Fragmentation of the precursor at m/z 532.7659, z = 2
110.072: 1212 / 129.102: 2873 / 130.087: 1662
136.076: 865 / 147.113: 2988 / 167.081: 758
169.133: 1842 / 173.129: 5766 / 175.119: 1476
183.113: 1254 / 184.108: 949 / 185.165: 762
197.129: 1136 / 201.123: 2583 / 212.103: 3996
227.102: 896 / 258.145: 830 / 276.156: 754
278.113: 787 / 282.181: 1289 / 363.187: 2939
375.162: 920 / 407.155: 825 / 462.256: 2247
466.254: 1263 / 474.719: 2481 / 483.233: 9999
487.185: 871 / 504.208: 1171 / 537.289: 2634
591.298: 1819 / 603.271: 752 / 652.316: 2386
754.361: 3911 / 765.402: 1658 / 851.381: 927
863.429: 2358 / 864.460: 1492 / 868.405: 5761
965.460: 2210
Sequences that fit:
- VPNYEVSEK, probability 0.99
Modifications: none | Molecular formula: C47H73N11O17 | Calculated monoisotopic mass: 1063.5186 Da | Mass error: -1.3 ppm | Intensity explained: 64% | Backbone bonds with an ion: 8 of 8 | Organism: Saccharomyces cerevisiae | Precursor neutral mass: 1063.517 Da | Residues whose order the peaks leave open: none
What each peak is: 129.102 = y1-H2O, 130.087 = y1-NH3, 136.076 = immonium Y, 147.113 = y1, 169.133 = a2, 184.108 = internal PN-CO, 197.129 = b2, 212.103 = internal PN, 258.145 = y2-H2O, 276.156 = y2, 278.113 = internal NY, 363.187 = y3, 407.155 = internal NYE, 462.256 = y4, 474.719 = y8-NH3++, 483.233 = y8++, 504.208 = internal PNYE, 591.298 = y5, 603.271 = b5, 754.361 = y6, 851.381 = y7-NH3, 868.405 = y7, 965.460 = y8

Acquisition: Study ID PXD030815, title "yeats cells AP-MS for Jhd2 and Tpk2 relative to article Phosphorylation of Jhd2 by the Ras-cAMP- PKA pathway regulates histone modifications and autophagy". In terms of species, the sample is from Saccharomyces cerevisiae. Conditions of this sample: material: affinity-purified protein complexes from cell lysate; medium: YPD rich medium; time: grown to OD600 1.0; extract: anti-FLAG or IgG bead affinity purification, on-bead trypsin digest. Cleavage enzyme: trypsin. Fragmentation by HCD; spectra measured on Q Exactive HF.